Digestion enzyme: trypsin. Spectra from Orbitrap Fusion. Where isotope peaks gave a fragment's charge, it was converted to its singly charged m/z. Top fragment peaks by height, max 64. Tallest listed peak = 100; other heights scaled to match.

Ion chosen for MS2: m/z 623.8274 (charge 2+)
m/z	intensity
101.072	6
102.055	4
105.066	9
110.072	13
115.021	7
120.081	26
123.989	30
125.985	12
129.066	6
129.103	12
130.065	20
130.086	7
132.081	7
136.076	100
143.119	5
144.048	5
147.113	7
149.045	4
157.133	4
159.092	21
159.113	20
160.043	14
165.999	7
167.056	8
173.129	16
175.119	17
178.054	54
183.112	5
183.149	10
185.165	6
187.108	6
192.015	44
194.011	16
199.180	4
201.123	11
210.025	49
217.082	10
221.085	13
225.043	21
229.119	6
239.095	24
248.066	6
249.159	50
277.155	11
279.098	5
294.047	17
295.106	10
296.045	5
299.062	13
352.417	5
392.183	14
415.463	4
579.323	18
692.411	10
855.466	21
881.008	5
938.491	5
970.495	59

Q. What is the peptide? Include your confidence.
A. LYDYLYQLR
Conf.: secure, 99%

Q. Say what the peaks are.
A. {"136.076": "immonium Y", "970.495": "y7", "249.159": "a2", "855.466": "y6", "579.323": "y4", "175.119": "y1", "392.183": "b3", "277.155": "b2", "692.411": "y5", "101.072": "immonium Q"}

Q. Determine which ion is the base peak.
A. Ion immonium Y is the peak at m/z 136.076: the immonium ion of tyrosine.

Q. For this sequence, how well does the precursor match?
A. Theoretical m/z 623.8270; mass error +0.7 ppm.

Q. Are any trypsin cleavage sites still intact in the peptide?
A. No site was missed.

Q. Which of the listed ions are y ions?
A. y1, y4, y5, y6 and y7.